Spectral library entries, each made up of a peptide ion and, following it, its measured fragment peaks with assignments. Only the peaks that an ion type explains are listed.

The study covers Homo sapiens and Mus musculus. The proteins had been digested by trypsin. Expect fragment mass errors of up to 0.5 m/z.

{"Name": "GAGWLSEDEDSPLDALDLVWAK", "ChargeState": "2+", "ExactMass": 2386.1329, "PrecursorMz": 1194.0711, "moz": [1903.92,1903.07,1771.73,1687.97,1686.88,1572.01,1543.78,1442.87,1328.68,1327.82,1240.96,1147.73,1060.62,1030.69,927.69,915.73,731.47,616.40,404.41], "rel_int": [28,42,21,44,61,26,24,45,53,100,71,24,51,35,19,34,31,51,21], "annotation": ["y17 iso1","y17","b17","y15 iso1","y15","y14","b15","y13","y12 iso1","y12","y11","b11","b10","y9","b9-H2O","y8","y6","y5","y3"]}
Confidence in the match: almost certain, 99%